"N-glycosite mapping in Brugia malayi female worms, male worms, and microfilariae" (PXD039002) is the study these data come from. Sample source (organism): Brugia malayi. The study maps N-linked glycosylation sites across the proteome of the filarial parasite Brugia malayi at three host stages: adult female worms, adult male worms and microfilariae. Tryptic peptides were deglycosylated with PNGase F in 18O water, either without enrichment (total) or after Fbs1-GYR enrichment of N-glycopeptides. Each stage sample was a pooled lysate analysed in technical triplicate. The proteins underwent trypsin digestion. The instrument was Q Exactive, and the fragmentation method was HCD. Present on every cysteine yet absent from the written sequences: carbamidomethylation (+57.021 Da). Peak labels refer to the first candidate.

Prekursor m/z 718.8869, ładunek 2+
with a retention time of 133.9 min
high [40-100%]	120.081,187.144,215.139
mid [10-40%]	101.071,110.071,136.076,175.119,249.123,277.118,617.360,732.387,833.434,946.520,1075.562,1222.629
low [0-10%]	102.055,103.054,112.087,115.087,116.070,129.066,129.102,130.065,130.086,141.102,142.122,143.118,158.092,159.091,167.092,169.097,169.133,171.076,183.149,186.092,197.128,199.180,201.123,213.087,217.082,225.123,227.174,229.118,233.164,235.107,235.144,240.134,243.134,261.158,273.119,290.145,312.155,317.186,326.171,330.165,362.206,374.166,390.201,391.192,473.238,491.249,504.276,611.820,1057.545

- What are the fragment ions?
  imm(E): 102.055
imm(R-17): 112.087
imm(F): 120.081
y(1)-17: 158.092
y(1): 175.119
a(2): 187.144
b(2)-18: 197.128
internal-LL-28: 199.180
internal-DL-28: 201.123
b(2): 215.139
internal-TD: 217.082
internal-EI-18: 225.123
internal-LL: 227.174
internal-DL: 229.118
internal-LF-28: 233.164
internal-EI: 243.134
internal-FE-28: 249.123
internal-LF: 261.158
y(2)-17: 273.119
internal-FE: 277.118
y(2): 290.145
internal-ITD-18: 312.155
internal-ITD: 330.165
b(3): 362.206
y(3)-17: 374.166
internal-LFE: 390.201
y(3): 391.192
b(4)-18: 473.238
b(4): 491.249
y(4): 504.276
y(10)^2: 611.820
y(5): 617.360
y(6): 732.387
y(7): 833.434
y(8): 946.520
y(9)-18: 1057.545
y(9): 1075.562
y(10): 1222.629

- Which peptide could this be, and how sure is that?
  TLFEITDLLTDR (confidence 99%)